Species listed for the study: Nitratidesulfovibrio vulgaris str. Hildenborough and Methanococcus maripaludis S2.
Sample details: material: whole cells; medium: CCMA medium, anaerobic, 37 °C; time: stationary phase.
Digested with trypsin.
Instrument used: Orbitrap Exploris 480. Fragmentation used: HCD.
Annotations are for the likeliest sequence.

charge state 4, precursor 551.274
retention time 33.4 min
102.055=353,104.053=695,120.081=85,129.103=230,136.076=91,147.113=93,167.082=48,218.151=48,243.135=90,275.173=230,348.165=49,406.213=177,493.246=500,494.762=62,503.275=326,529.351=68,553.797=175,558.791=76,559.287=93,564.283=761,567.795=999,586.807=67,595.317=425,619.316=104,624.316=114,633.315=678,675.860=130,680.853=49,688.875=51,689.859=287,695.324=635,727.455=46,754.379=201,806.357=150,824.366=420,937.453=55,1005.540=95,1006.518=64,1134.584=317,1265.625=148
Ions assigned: {"y1 +K": 147.113, "y2 +A": 218.151, "y3 +G": 275.173, "y4 +M": 406.213, "y5 +S": 493.246, "y6 +A": 564.283, "y7 +M": 695.324, "y7²⁺": 348.165, "y8 +E": 824.366, "y9 +L": 937.453, "b6": 727.455, "b8 +YD": 1005.540, "b8²⁺": 503.275, "b9 +E": 1134.584, "b9²⁺": 567.795, "b10 +M": 1265.625, "b10²⁺": 633.315, "b11²⁺ +L": 689.859, "b12²⁺ +E": 754.379, "y1-H2O": 129.103, "y8-H2O": 806.357, "b8-NH3²⁺": 494.762, "b9-H2O²⁺": 558.791, "b9-NH3²⁺": 559.287, "b10-H2O²⁺": 624.316, "b11-H2O²⁺": 680.853, "int LE": 243.135, "immonium E": 102.055, "immonium M": 104.053, "immonium Y": 136.076}
Best hit: KLDRITYDEMLEMASMGAK (confidence 99%)
PTMs: none
Monoisotopic mass: 2201.0530 Da
Bond coverage: 12 of 18
Protein's organism: Nitratidesulfovibrio vulgaris
Precursor neutral mass: 2201.067 Da
Order not fixed by the main ion series: K1-T6, Y7-D8